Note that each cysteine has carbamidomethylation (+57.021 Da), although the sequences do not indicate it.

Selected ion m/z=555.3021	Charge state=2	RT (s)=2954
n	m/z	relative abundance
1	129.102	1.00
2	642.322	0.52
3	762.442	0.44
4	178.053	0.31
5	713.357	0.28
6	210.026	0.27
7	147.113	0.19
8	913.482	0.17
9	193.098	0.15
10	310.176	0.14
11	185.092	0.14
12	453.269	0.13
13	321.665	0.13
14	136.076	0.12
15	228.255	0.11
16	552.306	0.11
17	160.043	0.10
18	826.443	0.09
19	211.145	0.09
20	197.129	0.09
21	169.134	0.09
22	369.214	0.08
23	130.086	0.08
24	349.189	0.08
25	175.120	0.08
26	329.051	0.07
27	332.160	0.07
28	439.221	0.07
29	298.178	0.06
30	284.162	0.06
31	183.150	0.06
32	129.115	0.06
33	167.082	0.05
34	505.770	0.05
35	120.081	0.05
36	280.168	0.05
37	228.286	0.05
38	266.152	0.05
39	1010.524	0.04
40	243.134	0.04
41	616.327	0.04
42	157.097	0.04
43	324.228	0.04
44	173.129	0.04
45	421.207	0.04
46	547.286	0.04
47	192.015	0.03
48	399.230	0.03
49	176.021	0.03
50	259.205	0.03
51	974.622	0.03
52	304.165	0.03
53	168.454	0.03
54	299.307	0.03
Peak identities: immonium R (129.115), a2 (169.134), y1 (175.120), b2 (197.129), b3-H2O (266.152), internal PSI-H2O (280.168), b3 (284.162), internal PSI (298.178), y2 (304.165), y6++ (321.665), internal PSIA (369.214), y10++ (505.770), y6 (642.322), y7 (713.357), y8 (826.443), y9 (913.482), y10 (1010.524)
Possible identities:
- VPSIAPPSGER - 0.99
Formula: C48H80N14O16 | Monoisotopic mass: 1108.5877 Da | Matched intensity: 31% | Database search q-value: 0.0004 | Measured neutral mass: 1108.590 Da | Residues the ladder does not order: P6-G9

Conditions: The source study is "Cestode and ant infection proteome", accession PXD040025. Sample: Temnothorax nylanderi. The peptides result from digestion with trypsin. The mass spectrometer used was Q Exactive HF, with HCD as the fragmentation method.